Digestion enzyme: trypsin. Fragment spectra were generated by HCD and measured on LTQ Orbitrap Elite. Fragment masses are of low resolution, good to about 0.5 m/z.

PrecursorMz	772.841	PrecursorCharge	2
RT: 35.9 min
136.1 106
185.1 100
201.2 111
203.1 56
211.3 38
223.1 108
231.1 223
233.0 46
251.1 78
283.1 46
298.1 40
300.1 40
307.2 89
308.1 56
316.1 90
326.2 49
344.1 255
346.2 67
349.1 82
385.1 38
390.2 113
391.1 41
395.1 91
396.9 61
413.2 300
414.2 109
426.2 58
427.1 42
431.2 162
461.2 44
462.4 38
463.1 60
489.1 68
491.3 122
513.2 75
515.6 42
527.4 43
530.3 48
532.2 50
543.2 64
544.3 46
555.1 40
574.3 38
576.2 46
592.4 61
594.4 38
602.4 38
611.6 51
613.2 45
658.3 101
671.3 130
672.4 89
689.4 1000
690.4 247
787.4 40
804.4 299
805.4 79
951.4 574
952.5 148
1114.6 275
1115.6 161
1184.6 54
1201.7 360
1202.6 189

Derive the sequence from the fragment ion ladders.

The uncharged mass of the precursor at m/z 772.841 (2+) is 1543.667 Da.

y ions in order from the C-terminus, measured from water plus a proton (19.018):
y ion 390.2: +371.2 = unidentified residues
y ion 491.3: +101.1 = T
y ion 592.4: +101.1 = T
y ion 689.4: +97.0 = P
y ion 804.4: +115.0 = D
y ion 951.4: +147.0 = F
y ion 1114.6: +163.2 = Y
y ion 1201.7: +87.1 = S
Subtracting the last y ion from MH+: 343.0 = unidentified residues

b series, N-terminal residue first, counted from a proton (1.007):
b2 231.1: +230.1 = a gap (could be D + D, or E + T, or M + V, in either order)
b3 344.1: +113.0 = L/I
b4 431.2: +87.1 = S
b5 594.4: +163.2 = Y

So far the sequence reads (230.1 Da)LSYFDPTT(371.2 Da), with masses in place of the unread parts. Mass does not tell L from I, so L stands for either.

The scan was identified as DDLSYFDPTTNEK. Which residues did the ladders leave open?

- DD: calculated 230.054, observed 230.1
- NEK: calculated 371.180, observed 371.2
Total: 1543.668 Da calculated, 1543.667 Da from the precursor.

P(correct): 0.99
Annotation: 689.4 is y6; 951.4 is y8; 1201.7 is y10; 413.2 is b4-H2O; 804.4 is y7; 1114.6 is y9; 344.1 is b3; 690.4 is y6 M+1; 231.1 is b2; 1202.6 is y10 M+1; 431.2 is b4; 1115.6 is y9 M+1; 952.5 is y8 M+1; 671.3 is y6-H2O; 491.3 is y4; 390.2 is y3; 414.2 is b4-H2O M+1; 136.1 is immonium Y; 316.1 is a3; 805.4 is y7 M+1; 592.4 is y5; 203.1 is a2; 1184.6 is y10-NH3; 326.2 is b3-H2O; 576.2 is b5-H2O; 391.1 is y3 M+1; 787.4 is y7-NH3; 574.3 is y5-H2O; 594.4 is b5